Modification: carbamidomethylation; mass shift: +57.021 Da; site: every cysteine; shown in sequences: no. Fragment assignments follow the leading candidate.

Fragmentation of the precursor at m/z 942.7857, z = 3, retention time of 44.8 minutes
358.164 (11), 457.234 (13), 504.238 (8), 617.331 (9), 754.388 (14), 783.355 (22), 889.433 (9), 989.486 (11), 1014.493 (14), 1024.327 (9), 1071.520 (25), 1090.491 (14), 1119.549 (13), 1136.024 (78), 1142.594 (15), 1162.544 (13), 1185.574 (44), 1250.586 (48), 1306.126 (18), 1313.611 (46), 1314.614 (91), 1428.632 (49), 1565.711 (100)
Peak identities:
m/z 358.16: VEE internal
m/z 457.23: b4
m/z 504.24: y4
m/z 617.33: y5
m/z 754.39: y6
m/z 783.36: y13²⁺
m/z 889.43: y15²⁺
m/z 1014.49: y17²⁺
m/z 1071.52: y18²⁺
m/z 1136.02: y19²⁺
m/z 1162.54: b10
m/z 1185.57: y20²⁺
m/z 1313.61: y11
m/z 1314.61: y22²⁺
m/z 1428.63: y12
m/z 1565.71: y13
Shortlist:
  VVEEVENSYLVHDVEEMAHIVDDR (99%)
Modified residues: none | Bonds covered: 13 of 23 | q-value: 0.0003 | Measured neutral mass: 2825.335 Da | Order taken from the database: S8-Y9, V14-A18, V21-R24

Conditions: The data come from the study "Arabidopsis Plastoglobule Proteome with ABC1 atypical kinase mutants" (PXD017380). In terms of species, the sample is from Arabidopsis thaliana. Sample details: strain: Col-0; time: 2.5 weeks growth; medium: soil, 16 hour photoperiod. Digestion was done with trypsin. The instrument in this experiment was Q Exactive.